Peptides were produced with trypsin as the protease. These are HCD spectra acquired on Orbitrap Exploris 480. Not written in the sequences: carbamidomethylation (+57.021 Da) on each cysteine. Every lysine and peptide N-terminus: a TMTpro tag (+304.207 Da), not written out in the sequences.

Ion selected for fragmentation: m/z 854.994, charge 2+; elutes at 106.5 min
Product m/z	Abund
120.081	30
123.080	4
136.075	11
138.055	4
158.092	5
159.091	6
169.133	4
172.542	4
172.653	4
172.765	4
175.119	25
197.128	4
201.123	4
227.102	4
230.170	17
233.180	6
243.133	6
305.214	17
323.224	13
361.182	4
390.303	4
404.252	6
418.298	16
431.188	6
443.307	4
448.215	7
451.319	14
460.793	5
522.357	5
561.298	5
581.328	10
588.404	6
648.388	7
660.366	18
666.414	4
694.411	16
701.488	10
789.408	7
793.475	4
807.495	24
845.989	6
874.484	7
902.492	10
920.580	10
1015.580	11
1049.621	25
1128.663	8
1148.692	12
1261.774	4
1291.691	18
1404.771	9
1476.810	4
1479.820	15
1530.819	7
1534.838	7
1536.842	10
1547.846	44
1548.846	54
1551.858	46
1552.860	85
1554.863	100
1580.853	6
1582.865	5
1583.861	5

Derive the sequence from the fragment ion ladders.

The precursor, m/z 854.994 with charge state 2+, has neutral mass 1707.973 Da.

Reading from the C-terminal end, the y series starts at water plus a proton (19.018):
y1 175.119: +156.101 = R
y(n) 361.182: +186.063 = a gap, perhaps W, or A + D, or E + G
y(n) 448.215: +87.033 = S
y(n) 561.298: +113.083 = L/I
y(n) 660.366: +99.068 = V
y(n) 789.408: +129.042 = E
y(n) 902.492: +113.084 = L/I
y(n) 1015.580: +113.088 = L/I
y(n) 1128.663: +113.083 = L/I
y(n) 1291.691: +163.028 = M(+31.99)
Going from the last y ion to the whole peptide (MH+): 417.29 = L/I with the terminal +304.21

b series, reading in from the N-terminus, initial value a proton (1.007):
b1 418.298: +417.291 = L/I with the terminal +304.21
b2 581.328: +163.030 = M(+31.99)
b3 694.411: +113.083 = L/I
b4 807.495: +113.084 = L/I
b5 920.580: +113.085 = L/I
b6 1049.621: +129.041 = E
b7 1148.692: +99.071 = V
b8 1261.774: +113.082 = L/I

Putting the steps together: LM[+31.9898]LLLEVLS<gap 186.063>R. This is not a full sequence. L stands for leucine or isoleucine, which have the same mass.

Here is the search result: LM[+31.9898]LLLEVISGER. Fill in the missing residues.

The gap of 186.063 is GE, calculated 186.064.
Total: 1707.977 Da calculated, 1707.973 Da from the precursor.

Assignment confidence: 90%
Identified fragments:
- y1-NH3, 158.092
- y1, 175.119
- cleaved tag, 305.214
- y3, 361.182
- a1, 390.303
- b1, 418.298
- y4-NH3, 431.188
- y4, 448.215
- y5, 561.298
- b2, 581.328
- y6, 660.366
- a3, 666.414
- b3, 694.411
- y7, 789.408
- b4, 807.495
- precursor-H2O++, 845.989
- y8, 902.492
- b5, 920.580
- y9, 1015.580
- b6, 1049.621
- y10, 1128.663
- b7, 1148.692
- b8, 1261.774
- y11, 1291.691